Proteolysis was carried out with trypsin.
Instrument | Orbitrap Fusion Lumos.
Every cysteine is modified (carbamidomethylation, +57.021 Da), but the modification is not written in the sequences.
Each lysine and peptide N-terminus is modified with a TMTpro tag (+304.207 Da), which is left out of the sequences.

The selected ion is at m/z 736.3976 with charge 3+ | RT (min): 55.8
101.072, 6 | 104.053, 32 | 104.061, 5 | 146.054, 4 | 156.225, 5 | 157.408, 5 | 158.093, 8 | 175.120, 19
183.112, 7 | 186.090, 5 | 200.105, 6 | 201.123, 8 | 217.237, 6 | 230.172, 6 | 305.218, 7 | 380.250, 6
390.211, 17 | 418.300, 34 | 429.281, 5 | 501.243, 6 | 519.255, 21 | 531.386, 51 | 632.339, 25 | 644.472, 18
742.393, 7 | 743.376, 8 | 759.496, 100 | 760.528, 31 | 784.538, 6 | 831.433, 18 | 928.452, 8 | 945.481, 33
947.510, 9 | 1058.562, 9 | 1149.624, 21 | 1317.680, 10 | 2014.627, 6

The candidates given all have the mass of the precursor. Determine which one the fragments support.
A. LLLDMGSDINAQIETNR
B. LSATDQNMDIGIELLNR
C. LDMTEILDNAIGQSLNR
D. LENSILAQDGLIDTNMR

A, that is, LLLDMGSDINAQIETNR. In terms of matched b and y ions, the counts are 12 for A, 2 for B, 2 for C and 2 for D.

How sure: 99%
What each peak is: b4 at 759.496; b2 at 531.386; b1 at 418.300; y8 at 945.481; M immonium at 104.053; y5 at 632.339; b8 at 1149.624; y4 at 519.255; y1 at 175.120; b3 at 644.472; y7 at 831.433; y3 at 390.211; y9 at 1058.562; y6-17 at 743.376; y1-17 at 158.093; y8-17 at 928.452; cleaved tag at 305.218; y6-18 at 742.393; Q immonium at 101.072; y4-18 at 501.243; int AQ at 200.105; int NA at 186.090